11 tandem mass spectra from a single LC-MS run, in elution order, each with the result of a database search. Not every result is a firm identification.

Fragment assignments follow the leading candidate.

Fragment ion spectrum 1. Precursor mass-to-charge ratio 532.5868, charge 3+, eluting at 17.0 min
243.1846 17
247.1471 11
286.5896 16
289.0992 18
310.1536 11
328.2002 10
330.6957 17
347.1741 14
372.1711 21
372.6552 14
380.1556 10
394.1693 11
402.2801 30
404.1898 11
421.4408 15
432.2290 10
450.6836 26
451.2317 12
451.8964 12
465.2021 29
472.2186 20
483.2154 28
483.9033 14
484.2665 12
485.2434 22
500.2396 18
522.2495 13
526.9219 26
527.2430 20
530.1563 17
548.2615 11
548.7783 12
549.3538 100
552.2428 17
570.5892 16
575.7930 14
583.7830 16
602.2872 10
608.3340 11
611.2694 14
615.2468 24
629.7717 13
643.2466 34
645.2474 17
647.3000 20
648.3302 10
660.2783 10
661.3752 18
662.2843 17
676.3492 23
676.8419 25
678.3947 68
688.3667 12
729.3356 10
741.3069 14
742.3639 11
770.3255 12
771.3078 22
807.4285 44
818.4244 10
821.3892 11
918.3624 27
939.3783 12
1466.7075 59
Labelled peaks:
402.28,y3
549.35,y4
678.39,y5
807.43,y6
548.26,y8^2+
583.78,y9^2+
676.35,y11^2+
451.23,y11^3+
1466.71,y12
918.36,b8
661.38,y5-NH3
330.70,y5-H2O^2+
483.22,b5-H2O
643.25,b6-H2O
771.31,b7-H2O
450.68,b8-H2O^2+
526.92,parent-NH3^3+
289.10,int. C[+57.0215]Q
Peptide matches: {"EN[+0.9840]GKAC[+57.0215]QEEFVKR": 0.85, "ENGKAC[+57.0215]QEEFVKR picked at isotope +1": 0.10}
Matched intensity: 46%
Cleavages seen: 8 of 12

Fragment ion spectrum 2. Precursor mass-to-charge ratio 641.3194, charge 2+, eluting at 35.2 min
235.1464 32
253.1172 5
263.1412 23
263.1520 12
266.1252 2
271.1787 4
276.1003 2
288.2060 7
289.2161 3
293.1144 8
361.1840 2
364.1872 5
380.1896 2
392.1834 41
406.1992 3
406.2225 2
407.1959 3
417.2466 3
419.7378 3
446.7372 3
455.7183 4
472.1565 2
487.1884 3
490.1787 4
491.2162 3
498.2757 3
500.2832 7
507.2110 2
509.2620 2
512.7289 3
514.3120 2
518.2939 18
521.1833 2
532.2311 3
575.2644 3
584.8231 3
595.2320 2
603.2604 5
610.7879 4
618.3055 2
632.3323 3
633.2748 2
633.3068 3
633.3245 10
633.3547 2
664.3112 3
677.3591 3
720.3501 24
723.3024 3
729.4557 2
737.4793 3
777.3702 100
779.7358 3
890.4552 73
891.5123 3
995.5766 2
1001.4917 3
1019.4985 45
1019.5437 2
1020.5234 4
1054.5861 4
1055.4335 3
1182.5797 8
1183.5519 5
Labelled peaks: none
Peptide matches: no confident match

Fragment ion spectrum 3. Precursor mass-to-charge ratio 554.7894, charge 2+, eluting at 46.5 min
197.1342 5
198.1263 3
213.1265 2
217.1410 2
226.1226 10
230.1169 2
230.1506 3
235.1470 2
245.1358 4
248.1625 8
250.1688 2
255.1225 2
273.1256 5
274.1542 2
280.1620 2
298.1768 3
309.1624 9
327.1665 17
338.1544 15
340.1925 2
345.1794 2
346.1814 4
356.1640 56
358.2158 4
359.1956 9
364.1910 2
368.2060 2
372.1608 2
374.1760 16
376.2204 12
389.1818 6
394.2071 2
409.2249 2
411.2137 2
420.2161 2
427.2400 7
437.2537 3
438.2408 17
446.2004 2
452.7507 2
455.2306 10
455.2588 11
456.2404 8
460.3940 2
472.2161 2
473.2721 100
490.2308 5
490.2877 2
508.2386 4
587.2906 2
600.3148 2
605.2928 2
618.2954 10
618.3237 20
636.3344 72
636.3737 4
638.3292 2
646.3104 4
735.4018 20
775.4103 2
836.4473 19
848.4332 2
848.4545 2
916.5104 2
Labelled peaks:
248.16,y2
376.22,y3
473.27,y4
636.33,y5
735.40,y6
368.21,y6^2+
836.45,y7
273.13,b2
374.18,b3
230.15,y2-H2O
359.20,y3-NH3
455.26,y4-H2O
456.24,y4-NH3
618.32,y5-H2O
356.16,b3-H2O
455.23,b4-H2O
618.30,b5-H2O
245.14,a2
346.18,a3
327.17,int. PQT
389.18,int. YPQ
490.23,int. YPQT
Peptide matches: {"[+27.9949]-MLTVYPQTK": 0.90}
Matched intensity: 75%
Cleavages seen: 6 of 8

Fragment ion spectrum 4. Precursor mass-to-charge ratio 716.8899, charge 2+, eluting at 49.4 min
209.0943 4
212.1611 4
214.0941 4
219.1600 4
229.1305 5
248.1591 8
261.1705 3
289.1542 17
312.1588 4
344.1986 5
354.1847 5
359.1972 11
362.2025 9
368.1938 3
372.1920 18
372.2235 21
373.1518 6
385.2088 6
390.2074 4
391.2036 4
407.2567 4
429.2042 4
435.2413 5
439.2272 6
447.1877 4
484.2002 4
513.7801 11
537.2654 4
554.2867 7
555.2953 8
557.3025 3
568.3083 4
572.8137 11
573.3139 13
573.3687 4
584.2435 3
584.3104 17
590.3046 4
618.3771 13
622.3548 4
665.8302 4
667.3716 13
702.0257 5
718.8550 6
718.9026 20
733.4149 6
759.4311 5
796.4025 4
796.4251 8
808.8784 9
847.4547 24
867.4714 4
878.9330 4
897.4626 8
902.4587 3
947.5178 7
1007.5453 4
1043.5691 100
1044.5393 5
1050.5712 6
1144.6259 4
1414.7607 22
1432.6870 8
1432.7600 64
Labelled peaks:
248.16,y2
618.38,y5
733.41,y6
847.45,y7
1043.57,y9
1144.63,y10
572.81,y10^2+
289.15,b2
390.21,b3
359.20,y3-H2O
513.78,y9-NH3^2+
372.19,b3-H2O
568.31,b5-H2O
584.31,b10-H2O^2+
362.20,a3
1432.76,parent
573.31,y10^2+ isotope
Peptide matches: {"[+27.9949]-LFTPVNDKLETK": 0.80}

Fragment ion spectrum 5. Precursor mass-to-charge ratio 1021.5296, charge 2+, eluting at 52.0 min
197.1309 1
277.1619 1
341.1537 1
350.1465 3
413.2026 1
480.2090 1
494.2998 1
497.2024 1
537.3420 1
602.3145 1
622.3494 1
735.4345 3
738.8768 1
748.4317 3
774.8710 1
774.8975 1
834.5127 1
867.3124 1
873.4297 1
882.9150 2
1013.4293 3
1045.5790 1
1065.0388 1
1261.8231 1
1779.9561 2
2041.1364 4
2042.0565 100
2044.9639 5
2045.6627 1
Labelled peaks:
494.30,y4
622.35,y5
735.43,y6
834.51,y7
1779.96,y16
497.20,b4
774.90,b14^2+
867.31,b8-NH3
2042.06,parent
Peptide matches: {"FDSFSNEGKT[-18.0106]LVIQFTVK": 0.20, "FDSFS[-18.0106]NEGKTLVIQFTVK": 0.10, "FDSFSNE[-18.0106]GKTLVIQFTVK": 0.05}

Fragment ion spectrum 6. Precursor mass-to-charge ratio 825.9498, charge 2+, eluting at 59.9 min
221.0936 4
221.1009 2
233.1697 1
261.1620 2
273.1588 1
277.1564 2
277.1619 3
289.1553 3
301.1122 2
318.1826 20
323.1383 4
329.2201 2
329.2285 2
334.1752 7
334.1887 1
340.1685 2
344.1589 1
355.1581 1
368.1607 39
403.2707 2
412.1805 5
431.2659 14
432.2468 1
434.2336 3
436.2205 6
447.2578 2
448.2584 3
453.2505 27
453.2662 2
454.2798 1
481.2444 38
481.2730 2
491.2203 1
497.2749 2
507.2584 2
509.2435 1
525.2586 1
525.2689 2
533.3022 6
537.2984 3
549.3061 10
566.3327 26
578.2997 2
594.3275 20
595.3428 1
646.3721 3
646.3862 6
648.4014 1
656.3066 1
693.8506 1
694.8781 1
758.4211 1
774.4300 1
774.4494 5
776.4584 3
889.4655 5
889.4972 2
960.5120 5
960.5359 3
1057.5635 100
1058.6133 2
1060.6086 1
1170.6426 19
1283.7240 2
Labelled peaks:
434.23,y4
533.30,y5
646.39,y6
774.45,y7
889.47,y8
960.51,y9
1057.56,y10
1170.64,y11
1283.72,y12
221.09,b2
368.16,b3
481.24,b4
594.33,b5
340.17,a3
453.25,a4
566.33,a5
318.18,int. GFL
412.18,int. PADQ
431.27,int. GFLL
525.27,int. PADQI
Peptide matches: {"YGFLLPADQIVSTAR": 0.99}
Matched intensity: 78%
Cleavages seen: 10 of 14
Cleavage: one end was not made by the enzyme

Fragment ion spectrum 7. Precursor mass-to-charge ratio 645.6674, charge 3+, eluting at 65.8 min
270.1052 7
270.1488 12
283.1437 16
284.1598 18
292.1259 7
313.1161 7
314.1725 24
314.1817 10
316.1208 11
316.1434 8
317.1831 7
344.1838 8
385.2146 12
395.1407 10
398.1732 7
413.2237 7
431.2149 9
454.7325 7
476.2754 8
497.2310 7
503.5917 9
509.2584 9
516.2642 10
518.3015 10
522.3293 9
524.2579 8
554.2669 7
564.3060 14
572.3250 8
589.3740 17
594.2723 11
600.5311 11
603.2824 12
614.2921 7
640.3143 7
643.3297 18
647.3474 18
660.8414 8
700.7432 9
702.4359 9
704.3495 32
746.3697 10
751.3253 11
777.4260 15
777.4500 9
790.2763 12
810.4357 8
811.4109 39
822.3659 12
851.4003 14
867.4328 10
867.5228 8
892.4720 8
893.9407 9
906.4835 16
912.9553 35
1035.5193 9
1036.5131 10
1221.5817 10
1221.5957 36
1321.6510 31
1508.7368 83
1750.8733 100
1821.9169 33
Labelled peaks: none
Peptide matches: no peptide assigned

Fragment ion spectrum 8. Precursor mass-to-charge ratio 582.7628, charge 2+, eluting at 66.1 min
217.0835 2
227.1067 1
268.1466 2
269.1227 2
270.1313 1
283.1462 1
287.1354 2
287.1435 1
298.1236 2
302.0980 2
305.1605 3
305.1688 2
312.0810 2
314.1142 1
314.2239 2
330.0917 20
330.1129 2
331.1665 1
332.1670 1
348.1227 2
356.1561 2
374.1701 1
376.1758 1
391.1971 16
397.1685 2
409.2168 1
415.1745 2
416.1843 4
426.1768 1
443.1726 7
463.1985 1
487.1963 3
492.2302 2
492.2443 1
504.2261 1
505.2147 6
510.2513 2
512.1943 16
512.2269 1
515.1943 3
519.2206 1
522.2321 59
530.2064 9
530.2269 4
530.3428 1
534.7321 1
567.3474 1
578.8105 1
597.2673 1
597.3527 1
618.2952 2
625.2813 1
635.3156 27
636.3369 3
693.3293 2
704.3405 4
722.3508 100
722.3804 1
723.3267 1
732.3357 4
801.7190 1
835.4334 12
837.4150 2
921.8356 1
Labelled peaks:
391.20,y3
522.23,y4
635.32,y5
722.35,y6
835.43,y7
330.09,b2
443.17,b3
530.21,b4
287.14,y2-NH3
374.17,y3-NH3
504.23,y4-H2O
505.21,y4-NH3
618.30,y5-NH3
704.34,y6-H2O
409.22,y7-H2O^2+
312.08,b2-H2O
512.19,b4-H2O
625.28,b5-H2O
302.10,a2
415.17,a3
217.08,int. SE
330.11,int. MSE-H2O
348.12,int. MSE
Peptide matches: {"C[+39.9949]WISIMSER": 0.75}

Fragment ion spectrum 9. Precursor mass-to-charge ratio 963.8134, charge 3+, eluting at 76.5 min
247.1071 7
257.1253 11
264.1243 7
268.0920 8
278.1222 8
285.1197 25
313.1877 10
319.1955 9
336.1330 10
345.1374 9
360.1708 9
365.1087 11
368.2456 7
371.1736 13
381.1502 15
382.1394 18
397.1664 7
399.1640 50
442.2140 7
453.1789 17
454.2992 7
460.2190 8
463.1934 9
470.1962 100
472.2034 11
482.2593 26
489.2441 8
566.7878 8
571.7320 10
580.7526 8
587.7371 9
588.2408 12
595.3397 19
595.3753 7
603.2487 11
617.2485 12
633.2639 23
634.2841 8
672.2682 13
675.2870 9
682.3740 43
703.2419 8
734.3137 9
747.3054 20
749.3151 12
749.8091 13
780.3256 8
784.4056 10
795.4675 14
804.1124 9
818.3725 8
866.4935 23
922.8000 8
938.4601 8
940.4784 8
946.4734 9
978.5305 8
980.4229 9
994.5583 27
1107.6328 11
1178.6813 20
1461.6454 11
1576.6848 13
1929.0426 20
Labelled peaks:
319.20,y3
482.26,y4
595.34,y5
682.37,y6
795.47,y7
866.49,y8
994.56,y9
1107.63,y10
1178.68,y11
285.12,b2
399.16,b3
470.20,b4
633.26,b5
747.31,b7
268.09,b2-NH3
381.15,b3-H2O
382.14,b3-NH3
453.18,b4-NH3
672.27,b6-H2O
257.13,a2
371.17,a3
313.19,int. ALQ
345.14,int. TQD
Peptide matches: {"[+27.9949]-QQNAYGGFSSTQDTVVALQALSLYATK": 0.90}
Matched intensity: 58%
Cleavages seen: 14 of 26

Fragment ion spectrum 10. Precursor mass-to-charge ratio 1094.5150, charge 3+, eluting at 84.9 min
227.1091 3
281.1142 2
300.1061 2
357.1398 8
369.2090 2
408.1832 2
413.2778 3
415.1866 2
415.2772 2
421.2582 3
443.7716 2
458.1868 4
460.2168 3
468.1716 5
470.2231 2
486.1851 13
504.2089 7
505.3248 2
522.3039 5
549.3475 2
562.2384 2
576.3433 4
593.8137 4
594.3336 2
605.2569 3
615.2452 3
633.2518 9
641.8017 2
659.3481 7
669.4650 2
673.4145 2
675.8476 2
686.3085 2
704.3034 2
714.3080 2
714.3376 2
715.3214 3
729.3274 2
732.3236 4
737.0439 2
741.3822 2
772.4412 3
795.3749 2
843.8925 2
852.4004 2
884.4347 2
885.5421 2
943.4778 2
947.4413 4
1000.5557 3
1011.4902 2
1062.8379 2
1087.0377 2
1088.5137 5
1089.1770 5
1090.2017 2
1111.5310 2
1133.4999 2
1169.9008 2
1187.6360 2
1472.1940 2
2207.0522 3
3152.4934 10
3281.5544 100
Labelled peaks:
421.26,y3
522.30,y4
772.44,y6
885.54,y7
1000.56,y8
593.81,y10^2+
2207.05,y19
3152.49,y28
486.19,b5
633.25,b6
732.32,b7
795.37,y13-H2O^2+
852.40,y14-NH3^2+
468.17,b5-H2O
615.25,b6-H2O
714.31,b7-H2O
715.32,b14-NH3^2+
1472.19,b27-NH3^2+
458.19,a5
605.26,a6
1088.51,parent-H2O^3+
3281.55,parent
357.14,int. PSGD
504.21,int. PSGDF
Peptide matches: {"[+27.9949]-TPSGDFVTLEEGKGDLEEYGEDLLHTVFR": 0.30}

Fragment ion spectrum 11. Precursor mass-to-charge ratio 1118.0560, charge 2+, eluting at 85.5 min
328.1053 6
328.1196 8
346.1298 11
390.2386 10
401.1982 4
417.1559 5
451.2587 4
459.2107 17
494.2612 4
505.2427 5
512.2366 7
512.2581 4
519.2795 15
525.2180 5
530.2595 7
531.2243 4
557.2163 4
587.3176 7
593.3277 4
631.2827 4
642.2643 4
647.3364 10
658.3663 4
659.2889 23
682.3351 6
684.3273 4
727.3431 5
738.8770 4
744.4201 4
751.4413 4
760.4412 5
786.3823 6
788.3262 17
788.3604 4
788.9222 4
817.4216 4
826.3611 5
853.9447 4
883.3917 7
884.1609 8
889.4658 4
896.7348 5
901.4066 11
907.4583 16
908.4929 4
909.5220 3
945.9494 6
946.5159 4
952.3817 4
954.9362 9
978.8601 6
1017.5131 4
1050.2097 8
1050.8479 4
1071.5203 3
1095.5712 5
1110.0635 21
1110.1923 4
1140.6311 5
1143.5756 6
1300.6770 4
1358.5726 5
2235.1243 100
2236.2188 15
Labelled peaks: none
Peptide matches: no peptide assigned

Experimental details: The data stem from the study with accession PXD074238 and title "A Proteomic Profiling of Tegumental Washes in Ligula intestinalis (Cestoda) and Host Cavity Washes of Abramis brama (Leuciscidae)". Proteins were digested with trypsin. Source instrument: timsTOF Pro.